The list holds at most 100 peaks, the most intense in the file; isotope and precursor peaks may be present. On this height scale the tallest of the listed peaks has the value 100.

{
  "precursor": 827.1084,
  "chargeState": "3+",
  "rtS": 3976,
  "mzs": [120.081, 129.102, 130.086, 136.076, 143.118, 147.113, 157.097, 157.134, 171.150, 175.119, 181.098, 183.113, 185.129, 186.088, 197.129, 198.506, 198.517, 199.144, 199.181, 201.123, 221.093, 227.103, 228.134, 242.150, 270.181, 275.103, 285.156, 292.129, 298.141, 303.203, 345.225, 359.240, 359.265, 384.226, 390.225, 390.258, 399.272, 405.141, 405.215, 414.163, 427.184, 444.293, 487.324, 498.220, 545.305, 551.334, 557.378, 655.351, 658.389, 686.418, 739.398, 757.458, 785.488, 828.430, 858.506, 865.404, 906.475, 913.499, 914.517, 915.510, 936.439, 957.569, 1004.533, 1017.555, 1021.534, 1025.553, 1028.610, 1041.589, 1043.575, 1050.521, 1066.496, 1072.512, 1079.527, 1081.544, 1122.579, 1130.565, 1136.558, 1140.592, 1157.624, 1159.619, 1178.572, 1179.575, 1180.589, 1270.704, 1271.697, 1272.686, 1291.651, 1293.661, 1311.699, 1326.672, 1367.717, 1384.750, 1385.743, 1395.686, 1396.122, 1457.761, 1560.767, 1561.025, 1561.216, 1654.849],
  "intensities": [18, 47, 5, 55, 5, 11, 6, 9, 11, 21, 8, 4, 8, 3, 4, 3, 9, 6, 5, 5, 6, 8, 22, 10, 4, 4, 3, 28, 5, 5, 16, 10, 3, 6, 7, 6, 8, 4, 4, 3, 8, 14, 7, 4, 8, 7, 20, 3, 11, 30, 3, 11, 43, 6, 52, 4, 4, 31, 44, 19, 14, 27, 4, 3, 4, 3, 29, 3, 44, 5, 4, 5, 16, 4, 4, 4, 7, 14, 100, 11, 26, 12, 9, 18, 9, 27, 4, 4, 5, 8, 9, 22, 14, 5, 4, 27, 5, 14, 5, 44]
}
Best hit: IAGLEEHDALEIFKPEAEALGVK
ID confidence: high, 90%
Mods: none
Molecular formula: C112H179N27O36
Cleavages seen: 11 of 22
Protein match: Glutamate--tRNA ligase (gltX, A0A0B7GWK5)
Position in protein: 439-461
Neutral mass: 2478.303 Da
Order not fixed by the main ion series: I1-A2, L4-D8, L10-E11, P15-E18, A19-L20, G21-V22
Peak labels:
m/z 120.081: F immonium
m/z 129.102: y1-H2O
m/z 130.086: y1-NH3
m/z 147.113: y1
m/z 157.134: a2
m/z 185.129: b2
m/z 242.150: b3
m/z 303.203: y3
m/z 487.324: y5
m/z 865.404: b8
m/z 913.499: y9
m/z 936.439: b9
m/z 1041.589: y10
m/z 1178.572: b11
m/z 1179.575: b11 iso1
m/z 1291.651: b12

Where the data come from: Recorded for this sample: organism: Treponema phagedenis; material: cell pellet. Protease used: trypsin. The mass spectrometer used for acquisition was Q Exactive.